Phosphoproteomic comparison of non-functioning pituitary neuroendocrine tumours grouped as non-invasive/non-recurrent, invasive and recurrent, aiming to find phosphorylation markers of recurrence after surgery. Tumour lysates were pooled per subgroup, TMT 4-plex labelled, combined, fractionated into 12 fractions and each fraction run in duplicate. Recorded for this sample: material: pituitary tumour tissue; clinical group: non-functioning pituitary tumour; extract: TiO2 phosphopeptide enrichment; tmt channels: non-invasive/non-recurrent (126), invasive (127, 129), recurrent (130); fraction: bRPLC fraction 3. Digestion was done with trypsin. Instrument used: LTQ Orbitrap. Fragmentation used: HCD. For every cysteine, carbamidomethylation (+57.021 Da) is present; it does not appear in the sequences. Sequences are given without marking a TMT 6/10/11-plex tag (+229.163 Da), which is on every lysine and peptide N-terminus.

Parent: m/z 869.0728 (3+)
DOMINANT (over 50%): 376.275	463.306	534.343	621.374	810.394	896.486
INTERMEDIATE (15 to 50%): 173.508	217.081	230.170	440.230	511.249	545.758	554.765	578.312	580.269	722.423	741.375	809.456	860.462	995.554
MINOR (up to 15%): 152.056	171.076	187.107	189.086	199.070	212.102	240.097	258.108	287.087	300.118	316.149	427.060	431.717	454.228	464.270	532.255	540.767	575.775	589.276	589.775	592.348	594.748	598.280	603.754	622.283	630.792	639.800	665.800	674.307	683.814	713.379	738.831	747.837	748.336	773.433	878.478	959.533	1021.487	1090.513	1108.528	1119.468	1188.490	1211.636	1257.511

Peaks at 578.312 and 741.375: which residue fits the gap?
It works out to 163.063, which fits tyrosine (Y) (residue mass 163.063).

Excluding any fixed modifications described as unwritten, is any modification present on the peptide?
Yes; phosphorylation on S5.

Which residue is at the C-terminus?
Lysine, symbol K.

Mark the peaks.
ion	m/z
y1 +K	376.275
y2 +S	463.306
y3 +A	534.343
y4 +S	621.374
y5 +T	722.423
y6 +S	809.456
y7 +S	896.486
y8 +V	995.554
y10 +SE	1211.636
b2 +SF	464.270
b3 +N	578.312
b4 +Y	741.375
b7 +S[Phospho]PN	1119.468
y7-18	878.478
y7-17^2	440.230
b5-98	810.394
b7-98	1021.487
b8-98	1108.528
b8-18	1188.490
a4	713.379
int(ST-18)	171.076
int(VS)	187.107
int(ST)	189.086
int(SE-18)	199.070
int(PN)	212.102
int(SE)	217.081
int(SEV)	316.149
intact tag	230.170

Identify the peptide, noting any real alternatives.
{"SFNYS[Phospho]PNSSTSEVSSTSASK": 0.99}

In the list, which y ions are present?
y1, y2, y3, y4, y5, y6, y7, y8 and y10.

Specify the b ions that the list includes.
b2, b3, b4 and b7.